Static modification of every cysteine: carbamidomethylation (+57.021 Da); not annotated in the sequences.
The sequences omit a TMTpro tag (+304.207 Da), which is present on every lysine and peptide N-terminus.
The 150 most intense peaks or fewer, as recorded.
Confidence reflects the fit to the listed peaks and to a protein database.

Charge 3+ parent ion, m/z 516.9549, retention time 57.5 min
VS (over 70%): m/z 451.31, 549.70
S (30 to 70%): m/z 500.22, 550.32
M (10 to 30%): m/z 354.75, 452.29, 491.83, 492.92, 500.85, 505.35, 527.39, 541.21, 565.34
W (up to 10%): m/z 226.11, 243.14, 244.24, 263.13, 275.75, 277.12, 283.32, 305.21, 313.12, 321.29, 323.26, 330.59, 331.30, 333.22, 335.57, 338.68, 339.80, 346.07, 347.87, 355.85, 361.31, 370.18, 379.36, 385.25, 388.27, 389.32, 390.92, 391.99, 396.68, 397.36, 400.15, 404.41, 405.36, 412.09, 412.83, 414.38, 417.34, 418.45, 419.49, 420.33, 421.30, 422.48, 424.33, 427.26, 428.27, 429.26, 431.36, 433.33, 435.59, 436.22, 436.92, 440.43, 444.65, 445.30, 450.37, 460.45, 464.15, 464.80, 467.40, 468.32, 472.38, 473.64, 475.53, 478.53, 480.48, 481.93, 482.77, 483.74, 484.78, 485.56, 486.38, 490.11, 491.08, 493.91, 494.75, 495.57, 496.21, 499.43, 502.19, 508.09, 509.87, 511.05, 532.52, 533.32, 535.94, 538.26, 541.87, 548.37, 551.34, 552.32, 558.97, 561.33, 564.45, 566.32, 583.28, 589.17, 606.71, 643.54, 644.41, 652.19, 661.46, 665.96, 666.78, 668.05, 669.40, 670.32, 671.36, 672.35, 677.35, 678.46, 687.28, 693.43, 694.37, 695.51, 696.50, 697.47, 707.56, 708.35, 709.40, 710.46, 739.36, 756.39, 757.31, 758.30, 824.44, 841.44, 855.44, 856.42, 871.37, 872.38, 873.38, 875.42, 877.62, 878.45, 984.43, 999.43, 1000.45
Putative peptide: YDSSNQVK
Confidence: 99%
Formula: C55[13C]14H111N13[15N]4O22
Theoretical neutral mass: 1547.8441 Da
Error: -0.8 ppm
Intensity explained: 54%
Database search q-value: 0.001
Protein match: Methyl-CpG-binding domain protein 3 (MBD3, O95983)
Position in protein: 83-90
Organism: Homo sapiens
Measured neutral mass: 1547.843 Da
Order not shown by the fragments: none
Annotation: 451.31: y1; 550.32: y2; 396.68: y4²⁺; 541.21: y7²⁺; 468.32: b1; 583.28: b2; 670.32: b3; 757.31: b4; 871.37: b5; 999.43: b6; 500.22: b6²⁺; 549.70: b7²⁺; 565.34: b2-H2O; 452.29: y1 isotope; 551.34: y2 isotope; 566.32: b2-H2O isotope; 671.36: b3 isotope; 758.30: b4 isotope; 872.38: b5 isotope; 1000.45: b6 isotope

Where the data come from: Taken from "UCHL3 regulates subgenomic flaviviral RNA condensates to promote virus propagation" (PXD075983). Species of origin: Homo sapiens. Recorded for this sample: strain: HEK293; material: streptavidin pulldown of cell lysate; extract: biotinylated proteins (BASU proximity labelling, streptavidin enrichment); mixed conditions: ZIKV sfRNA-BoxB or control RNA motif, Zika virus or mock infection. Peptides were generated by digestion with trypsin. Run on Q Exactive HF, fragmented with CID. Fragment tolerance: 0.5 m/z.